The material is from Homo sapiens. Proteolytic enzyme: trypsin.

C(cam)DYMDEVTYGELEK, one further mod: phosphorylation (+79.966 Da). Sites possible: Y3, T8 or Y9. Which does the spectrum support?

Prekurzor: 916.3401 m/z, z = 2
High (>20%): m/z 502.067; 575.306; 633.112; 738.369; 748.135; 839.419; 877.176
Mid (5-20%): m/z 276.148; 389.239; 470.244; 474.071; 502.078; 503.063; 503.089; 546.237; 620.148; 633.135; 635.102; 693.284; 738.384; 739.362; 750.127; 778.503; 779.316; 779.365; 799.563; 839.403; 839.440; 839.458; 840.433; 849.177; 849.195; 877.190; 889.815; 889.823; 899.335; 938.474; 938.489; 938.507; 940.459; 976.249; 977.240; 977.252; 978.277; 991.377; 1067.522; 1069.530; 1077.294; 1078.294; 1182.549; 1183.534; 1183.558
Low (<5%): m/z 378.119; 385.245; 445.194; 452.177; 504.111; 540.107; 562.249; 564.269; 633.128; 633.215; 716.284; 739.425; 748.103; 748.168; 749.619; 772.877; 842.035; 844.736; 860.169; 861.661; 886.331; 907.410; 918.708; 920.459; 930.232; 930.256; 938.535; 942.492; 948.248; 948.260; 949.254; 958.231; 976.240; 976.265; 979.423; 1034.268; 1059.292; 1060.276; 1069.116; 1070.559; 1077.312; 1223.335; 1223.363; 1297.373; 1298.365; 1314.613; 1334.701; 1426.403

The position is Y3, as in C(cam)DY(ph)MDEVTYGELEK. Localization to Y3 is in line with y7 at 839.419, y8 at 938.489 and y9 at 1067.522; localization to T8 is not. The ions y6 at 738.369, y7 at 839.419 and y8 at 938.489 fit Y3 and not Y9.

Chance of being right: 99%
Fragment ions:
- 389.239: y3
- 445.194: internal DEVT
- 575.306: y5
- 738.369: y6
- 839.419: y7
- 920.459: y8-H2O
- 938.489: y8
- 1067.522: y9
- 1182.549: y10
- 1183.558: y10 isotope